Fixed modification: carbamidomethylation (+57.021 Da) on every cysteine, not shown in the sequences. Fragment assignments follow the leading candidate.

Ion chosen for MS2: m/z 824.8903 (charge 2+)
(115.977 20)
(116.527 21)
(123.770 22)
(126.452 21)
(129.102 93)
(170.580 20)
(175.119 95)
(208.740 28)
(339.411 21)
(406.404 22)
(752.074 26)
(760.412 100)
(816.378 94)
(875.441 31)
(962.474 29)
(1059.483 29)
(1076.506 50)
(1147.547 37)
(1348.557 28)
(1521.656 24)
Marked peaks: y1 +R at 175.119, y7 at 760.412, y8 +D at 875.441, y9 +S at 962.474, y10 +N at 1076.506, y11 +A at 1147.547, y10-NH3 at 1059.483, parent-NH3^2 at 816.378
Peptide candidates:
  KGDSNANSDVCAAALR (prob. 0.90)
Modifications: only the fixed ones | Formula: C64H109N23O26S | Calculated mass: 1647.7635 Da | Error: +1.6 ppm | Organism: Homo sapiens | Neutral mass: 1647.766 Da

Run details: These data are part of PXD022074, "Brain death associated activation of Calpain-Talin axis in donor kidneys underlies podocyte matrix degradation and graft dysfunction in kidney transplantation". Organism: Homo sapiens. Conditions of this sample: run type: fraction series; material: kidney cortex biopsy, pooled; fraction: gel slice 06. The digesting enzyme was trypsin. Data were collected on Q Exactive HF.